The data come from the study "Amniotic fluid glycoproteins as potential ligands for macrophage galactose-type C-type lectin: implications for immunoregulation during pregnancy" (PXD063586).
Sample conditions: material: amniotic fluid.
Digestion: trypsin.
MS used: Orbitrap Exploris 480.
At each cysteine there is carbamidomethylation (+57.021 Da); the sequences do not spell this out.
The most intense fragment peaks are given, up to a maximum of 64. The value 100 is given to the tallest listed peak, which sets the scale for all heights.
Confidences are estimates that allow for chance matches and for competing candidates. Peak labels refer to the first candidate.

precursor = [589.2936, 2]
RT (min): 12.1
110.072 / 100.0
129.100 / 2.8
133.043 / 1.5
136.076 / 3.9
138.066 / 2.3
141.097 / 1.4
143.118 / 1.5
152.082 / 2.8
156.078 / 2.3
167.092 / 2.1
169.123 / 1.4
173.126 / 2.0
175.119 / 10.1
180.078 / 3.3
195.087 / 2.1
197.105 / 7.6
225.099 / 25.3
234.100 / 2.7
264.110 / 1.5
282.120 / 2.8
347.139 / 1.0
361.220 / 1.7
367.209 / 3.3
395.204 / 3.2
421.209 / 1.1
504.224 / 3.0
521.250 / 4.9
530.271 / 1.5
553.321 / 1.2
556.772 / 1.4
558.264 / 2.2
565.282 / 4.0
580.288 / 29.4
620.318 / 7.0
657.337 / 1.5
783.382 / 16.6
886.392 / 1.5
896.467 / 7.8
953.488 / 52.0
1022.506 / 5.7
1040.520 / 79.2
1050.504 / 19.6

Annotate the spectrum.
175.119: y1
361.220: y3
521.250: y4
620.318: y5
783.382: y6
896.467: y7
953.488: y8
1040.520: y9
225.099: b2
282.120: b3
395.204: b4
558.264: b5
657.337: b6
504.224: y4-NH3
1022.506: y9-H2O
264.110: b3-H2O
886.392: b8-H2O
197.105: a2
367.209: a4
530.271: a5
580.288: p-H2O(2+)
347.139: int. VCS
421.209: int. SGLY
110.072: imm H
133.043: imm C(cam)
136.076: imm Y

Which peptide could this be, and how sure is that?
  HSGLYVCSVR [very high]